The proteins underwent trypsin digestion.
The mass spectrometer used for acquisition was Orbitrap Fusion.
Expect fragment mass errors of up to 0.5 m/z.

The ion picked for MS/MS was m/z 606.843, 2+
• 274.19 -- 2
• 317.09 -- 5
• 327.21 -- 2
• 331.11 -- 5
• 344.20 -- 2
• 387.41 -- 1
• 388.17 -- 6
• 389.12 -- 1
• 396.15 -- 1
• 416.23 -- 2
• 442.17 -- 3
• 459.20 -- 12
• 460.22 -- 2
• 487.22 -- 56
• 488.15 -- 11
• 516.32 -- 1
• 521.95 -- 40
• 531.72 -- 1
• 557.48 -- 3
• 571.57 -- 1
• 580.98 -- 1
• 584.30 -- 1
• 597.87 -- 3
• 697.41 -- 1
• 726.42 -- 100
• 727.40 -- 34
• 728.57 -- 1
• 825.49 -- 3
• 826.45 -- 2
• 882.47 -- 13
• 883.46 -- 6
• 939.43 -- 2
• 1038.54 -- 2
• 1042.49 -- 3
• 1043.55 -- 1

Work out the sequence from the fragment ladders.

Neutral mass 1211.671 Da (precursor m/z 606.843, 2+).

We read the y series from the C-terminus, starting from water plus a proton (19.018):
y2 274.19: +255.17 = a gap consistent with R + V
y4 516.32: +242.13 = a gap consistent with E + L/I, or K/Q + N
y6 726.42: +210.10 = a gap consistent with L/I + P
y7 825.49: +99.07 = V
y8 882.47: +56.98 = G
y9 1042.49: +160.02 = C(+57.02)
From: last y ion; to: whole peptide (MH+); difference: 170.19 = a gap consistent with A + V, or G + L/I

b series (read from the N-terminus; start 1.007, a proton):
b? 331.11: +330.10 = a stretch of undetermined residues
b? 388.17: +57.06 = G
b? 487.22: +99.05 = V
b? 584.30: +97.08 = P
b? 939.43: +355.13 = a stretch of undetermined residues
b? 1038.54: +99.11 = V
MH+ minus water minus the last b ion: 156.13 = R

The complement of y 516.32 lies 113.07 from b 584.30: L/I

Sequence with mass gaps: [170.19]C[Carbamidomethyl]GVPL[242.13]VR. Mass does not tell L from I, so L stands for either.

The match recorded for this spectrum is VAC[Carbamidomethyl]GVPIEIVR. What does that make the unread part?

- VA: calculated 170.106, observed 170.19
- EI: calculated 242.127, observed 242.13
The whole peptide comes to 1211.670 Da, against 1211.671 measured.

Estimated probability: 99%
Fragment ions: {"y2": 274.19, "b3": 331.11, "b4": 388.17, "b4 13C": 389.12, "a5": 459.20, "b5": 487.22, "b5 13C": 488.15, "y4": 516.32, "y9^2": 521.95, "y10^2": 557.48, "b6": 584.30, "p-18^2": 597.87, "y6": 726.42, "y6 13C": 727.40, "y7": 825.49, "y8": 882.47, "y8 13C": 883.46, "b9": 939.43, "b10": 1038.54, "y9": 1042.49, "y9 13C": 1043.55}